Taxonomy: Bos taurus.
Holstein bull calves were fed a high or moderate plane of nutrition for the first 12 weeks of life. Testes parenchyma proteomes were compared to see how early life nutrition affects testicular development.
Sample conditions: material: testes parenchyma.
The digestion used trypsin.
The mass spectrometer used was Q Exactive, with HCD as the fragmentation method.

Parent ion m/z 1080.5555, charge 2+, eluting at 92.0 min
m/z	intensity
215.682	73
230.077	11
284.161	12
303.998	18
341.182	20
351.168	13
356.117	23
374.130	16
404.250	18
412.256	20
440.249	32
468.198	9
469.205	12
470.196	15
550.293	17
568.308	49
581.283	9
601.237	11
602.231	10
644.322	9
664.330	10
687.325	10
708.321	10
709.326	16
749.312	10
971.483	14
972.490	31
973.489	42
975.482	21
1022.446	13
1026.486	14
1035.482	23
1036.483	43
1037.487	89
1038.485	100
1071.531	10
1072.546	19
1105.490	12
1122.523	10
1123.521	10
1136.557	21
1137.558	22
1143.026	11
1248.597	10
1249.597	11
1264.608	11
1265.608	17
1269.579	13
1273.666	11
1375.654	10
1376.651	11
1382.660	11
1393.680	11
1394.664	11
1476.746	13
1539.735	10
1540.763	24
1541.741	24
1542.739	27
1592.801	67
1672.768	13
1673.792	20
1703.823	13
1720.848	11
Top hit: SPVGVQPILNEN(+0.98)TFC(+57.02)VGLSK
P(correct): 0.55
Runners-up: something else [0.45]
Fragment annotation:
b(3) 284.161
b(4) 341.182
y(4) 404.250
a(5) 412.256
b(5) 440.249
b(6)-H2O 550.293
b(6) 568.308
y(9) 1026.486
y(11) 1269.579
y(12) 1382.660
y(14) 1592.801
y(15)-NH3 1703.823
y(15) 1720.848